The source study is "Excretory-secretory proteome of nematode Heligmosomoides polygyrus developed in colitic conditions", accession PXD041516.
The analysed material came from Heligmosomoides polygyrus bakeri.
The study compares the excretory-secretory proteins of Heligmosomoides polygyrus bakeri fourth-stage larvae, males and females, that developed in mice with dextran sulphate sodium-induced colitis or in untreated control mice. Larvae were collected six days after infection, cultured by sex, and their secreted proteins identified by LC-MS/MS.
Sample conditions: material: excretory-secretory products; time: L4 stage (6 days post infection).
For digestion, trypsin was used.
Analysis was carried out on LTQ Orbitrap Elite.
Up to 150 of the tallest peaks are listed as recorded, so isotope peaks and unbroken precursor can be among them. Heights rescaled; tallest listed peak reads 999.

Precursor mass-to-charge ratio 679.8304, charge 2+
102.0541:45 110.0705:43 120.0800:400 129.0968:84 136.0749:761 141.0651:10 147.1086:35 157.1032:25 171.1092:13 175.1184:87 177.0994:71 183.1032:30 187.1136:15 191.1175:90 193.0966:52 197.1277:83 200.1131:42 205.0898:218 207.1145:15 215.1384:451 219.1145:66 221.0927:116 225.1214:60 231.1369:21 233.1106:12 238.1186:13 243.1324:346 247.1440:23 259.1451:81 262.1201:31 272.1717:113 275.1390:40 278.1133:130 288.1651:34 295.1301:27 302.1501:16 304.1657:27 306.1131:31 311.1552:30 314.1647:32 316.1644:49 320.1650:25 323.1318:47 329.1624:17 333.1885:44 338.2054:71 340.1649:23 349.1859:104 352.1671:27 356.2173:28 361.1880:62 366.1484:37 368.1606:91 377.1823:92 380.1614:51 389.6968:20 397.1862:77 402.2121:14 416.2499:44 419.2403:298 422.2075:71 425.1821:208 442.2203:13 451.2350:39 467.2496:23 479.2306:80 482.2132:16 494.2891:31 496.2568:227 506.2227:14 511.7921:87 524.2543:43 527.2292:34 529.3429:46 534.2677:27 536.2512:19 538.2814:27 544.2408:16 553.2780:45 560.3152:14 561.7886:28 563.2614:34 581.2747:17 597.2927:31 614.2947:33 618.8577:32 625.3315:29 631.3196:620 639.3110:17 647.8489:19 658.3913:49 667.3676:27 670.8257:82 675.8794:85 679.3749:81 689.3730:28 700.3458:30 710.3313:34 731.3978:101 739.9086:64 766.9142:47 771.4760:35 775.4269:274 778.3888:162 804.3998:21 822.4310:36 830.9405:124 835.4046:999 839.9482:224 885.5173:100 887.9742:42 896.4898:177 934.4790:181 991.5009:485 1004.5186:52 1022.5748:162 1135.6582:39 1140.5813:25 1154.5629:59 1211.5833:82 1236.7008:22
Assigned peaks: 175.1184 y1+, 272.1717 y2+, 419.2403 y3+, 534.2677 y4+, 631.3196 y5+, 778.3888 y6+, 389.6968 y6++, 835.4046 y7+, 934.4790 y8+, 991.5009 y9+, 496.2568 y9++, 1154.5629 y10+, 1211.5833 y11+, 368.1606 b3+, 425.1821 b4+, 524.2543 b5+, 581.2747 b6+, 402.2121 y3-NH3+, 614.2947 y5-NH3+, 597.2927 y11-H2O++, 563.2614 b6-H2O+, 710.3313 b7-H2O+, 177.0994 a2+, 340.1649 a3+, 397.1862 a4+, 553.2780 a6+, 670.8257 parent-H2O++, 193.0966 internal GY-CO, 221.0927 internal GY, 278.1133 internal GYG, 302.1501 internal GFP, 304.1657 internal VGF, 361.1880 internal GVGF, 377.1823 internal GYGV, 120.0800 F immonium, 136.0749 Y immonium
ID: FGYGVGFPDFPR
How sure: very strong, 99%
Lower-ranked matches: -
Modifications: none
Calculated mass: 1357.6455 Da
Precursor error: +0.5 ppm
Matched intensity: 53%
Backbone bonds with an ion: 11 of 11
Taxon: Heligmosomoides polygyrus
Observed mass: 1357.646 Da
Cleavage: one end was not made by the enzyme